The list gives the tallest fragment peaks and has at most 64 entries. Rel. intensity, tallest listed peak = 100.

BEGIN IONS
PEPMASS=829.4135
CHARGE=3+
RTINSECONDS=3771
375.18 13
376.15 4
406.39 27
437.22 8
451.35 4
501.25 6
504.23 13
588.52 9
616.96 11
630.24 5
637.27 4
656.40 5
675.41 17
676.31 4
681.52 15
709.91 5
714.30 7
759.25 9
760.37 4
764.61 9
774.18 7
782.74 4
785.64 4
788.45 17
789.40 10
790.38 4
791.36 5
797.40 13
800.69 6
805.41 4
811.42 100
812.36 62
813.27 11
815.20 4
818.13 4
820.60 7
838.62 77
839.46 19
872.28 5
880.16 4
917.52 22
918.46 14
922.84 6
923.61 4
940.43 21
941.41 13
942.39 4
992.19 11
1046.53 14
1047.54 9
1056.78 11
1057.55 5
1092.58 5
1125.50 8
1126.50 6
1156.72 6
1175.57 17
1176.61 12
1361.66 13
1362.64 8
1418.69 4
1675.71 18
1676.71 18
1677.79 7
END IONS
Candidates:
1. [TMTpro]-QELLEEEGEGQEPPLEAER (confidence 0.99)
Modified residues: a TMTpro tag on the N-terminus | Chemical formula: C99[13C]7H169N25[15N]2O41 | Calculated mass: 2485.2145 Da | Error: +1.7 ppm | Backbone bonds with an ion: 14 of 18 | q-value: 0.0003 | Taxon: Homo sapiens | Residues whose order the peaks leave open: Q1-L3, P14-L15, A17-E18
Peak assignments: 811.42: y7 | 838.62: b12^2+ | 812.36: y7 iso1 | 406.39: y7^2+ | 917.52: b5 | 940.43: y8 | 1676.71: b12 iso1 | 1675.71: b12 | 1175.57: b7 | 788.45: b4 | 675.41: b3 | 681.52: b9^2+ | 1046.53: b6 | 918.46: b5 iso1 | 504.23: y4 | 1361.66: b9 | 375.18: y3 | 941.41: y8 iso1 | 1176.61: b7 iso1 | 616.96: b8^2+ | 992.19: b15^2+ | 1056.78: b16^2+ | 789.40: b4 iso1 | 1047.54: b6 iso1 | 588.52: b7^2+ | 1125.50: y10 | 1362.64: b9 iso1 | 714.30: y6 | 1126.50: y10 iso1 | 1156.72: b18^2+ | 656.40: y12^2+ | 709.91: b10^2+ | 376.15: y3 iso1 | 1418.69: b10 | 676.31: b3 iso1

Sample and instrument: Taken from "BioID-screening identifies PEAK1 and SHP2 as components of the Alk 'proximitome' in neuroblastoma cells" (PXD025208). Source species: Homo sapiens. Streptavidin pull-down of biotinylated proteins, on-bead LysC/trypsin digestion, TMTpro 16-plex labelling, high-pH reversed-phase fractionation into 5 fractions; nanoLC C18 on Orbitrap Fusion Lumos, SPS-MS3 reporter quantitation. The digestion used trypsin. Instrument: Orbitrap Fusion Lumos; fragmentation: CID. Fragment masses are of low resolution, good to about 0.5 m/z.